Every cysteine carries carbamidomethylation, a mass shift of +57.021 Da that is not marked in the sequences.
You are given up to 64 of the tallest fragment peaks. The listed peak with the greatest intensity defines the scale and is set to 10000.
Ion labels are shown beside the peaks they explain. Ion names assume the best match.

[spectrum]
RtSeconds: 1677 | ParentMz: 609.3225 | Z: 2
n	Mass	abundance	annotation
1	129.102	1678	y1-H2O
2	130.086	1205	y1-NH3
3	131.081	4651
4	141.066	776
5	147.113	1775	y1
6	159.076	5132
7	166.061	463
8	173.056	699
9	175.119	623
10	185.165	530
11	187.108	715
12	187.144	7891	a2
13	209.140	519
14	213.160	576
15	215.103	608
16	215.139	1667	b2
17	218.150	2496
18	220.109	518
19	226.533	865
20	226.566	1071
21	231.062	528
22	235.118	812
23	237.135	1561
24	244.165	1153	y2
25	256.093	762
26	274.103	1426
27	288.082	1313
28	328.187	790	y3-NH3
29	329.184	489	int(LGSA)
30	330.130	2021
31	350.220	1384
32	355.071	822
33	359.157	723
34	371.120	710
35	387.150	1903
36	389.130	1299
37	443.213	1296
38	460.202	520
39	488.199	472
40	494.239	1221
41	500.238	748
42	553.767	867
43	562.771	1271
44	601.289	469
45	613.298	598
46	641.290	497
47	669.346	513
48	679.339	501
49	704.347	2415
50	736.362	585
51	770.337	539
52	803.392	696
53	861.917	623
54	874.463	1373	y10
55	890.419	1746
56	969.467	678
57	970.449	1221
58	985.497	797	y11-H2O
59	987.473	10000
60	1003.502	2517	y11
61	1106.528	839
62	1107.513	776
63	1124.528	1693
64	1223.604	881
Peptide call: TIEGLGSASGTPK
Conf.: 90%
Modifications: none; Formula: C51H88N14O20; Monoisotopic mass: 1216.6299 Da; Error: +0.4 ppm; Matched intensity: 24%; Bonds covered: 4 of 12; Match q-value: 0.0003; Protein: Peptidyl-prolyl cis-trans isomerase (FOMPIDRAFT_1025379, S8DTA1); Position in protein: 139-151; Measured neutral mass: 1216.630 Da
Probable second peptide in the scan: TGDDVIVHPSVNNEEAK [z=3] - 159.076 = b2 | 218.150 = y2 | 274.103 = b3 | 389.130 = b4 | 488.199 = b5 | 803.392 = y7 | 890.419 = y8 | 987.473 = y9 | 1124.528 = y10 | 1223.604 = y11

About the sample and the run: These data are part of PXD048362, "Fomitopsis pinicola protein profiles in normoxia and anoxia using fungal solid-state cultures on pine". Sample from Fomitopsis pinicola. Proteins were subjected to digestion with trypsin. Spectra were acquired on Orbitrap Exploris 480.